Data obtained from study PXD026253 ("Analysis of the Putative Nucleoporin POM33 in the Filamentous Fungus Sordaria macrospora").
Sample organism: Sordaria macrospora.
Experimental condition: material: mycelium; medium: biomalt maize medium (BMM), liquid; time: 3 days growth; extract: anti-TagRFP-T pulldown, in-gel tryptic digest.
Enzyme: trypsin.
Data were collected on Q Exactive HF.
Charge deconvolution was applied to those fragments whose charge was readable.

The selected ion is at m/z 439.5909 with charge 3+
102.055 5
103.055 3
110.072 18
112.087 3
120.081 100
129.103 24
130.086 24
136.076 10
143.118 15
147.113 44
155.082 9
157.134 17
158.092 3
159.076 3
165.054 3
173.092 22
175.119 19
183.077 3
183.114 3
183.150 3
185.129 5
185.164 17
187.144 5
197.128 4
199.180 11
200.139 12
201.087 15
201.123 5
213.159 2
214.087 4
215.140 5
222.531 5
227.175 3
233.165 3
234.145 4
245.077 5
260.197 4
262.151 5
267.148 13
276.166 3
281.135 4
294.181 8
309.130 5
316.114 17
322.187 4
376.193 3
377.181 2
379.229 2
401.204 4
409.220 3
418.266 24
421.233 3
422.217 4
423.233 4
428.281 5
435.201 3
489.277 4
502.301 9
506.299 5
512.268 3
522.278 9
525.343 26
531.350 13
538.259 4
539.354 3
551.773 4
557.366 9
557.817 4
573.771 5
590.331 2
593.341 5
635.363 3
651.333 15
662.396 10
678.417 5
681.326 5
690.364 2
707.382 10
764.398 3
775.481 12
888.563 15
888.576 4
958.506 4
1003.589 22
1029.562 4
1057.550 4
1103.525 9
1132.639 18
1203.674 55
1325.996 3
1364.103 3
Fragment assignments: 147.113 [y_1], 506.299 [y_4], 662.396 [y_5], 775.481 [y_6], 888.563 [y_7], 1003.589 [y_8], 502.301 [y_8++], 1132.639 [y_9], 1203.674 [y_10], 185.129 [b_2], 129.103 [y_1-H2O], 130.086 [y_1-NH3], 489.277 [y_4-NH3], 557.817 [y_9-H2O++], 593.341 [y_10-H2O++], 157.134 [a_2], 316.114 [internal AED], 102.055 [E immonium], 112.087 [R-NH3 immonium], 136.076 [Y immonium]
Leading candidate: IAEDIIRPYVK (prob. 99%)
Calculated monoisotopic mass: 1315.7500 Da | Cleavages seen: 8 of 10 | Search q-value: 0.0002 | From protein: Aspartokinase (SMACR_04468, A0A8S8ZZG5) | Order not shown by the fragments: P8-V10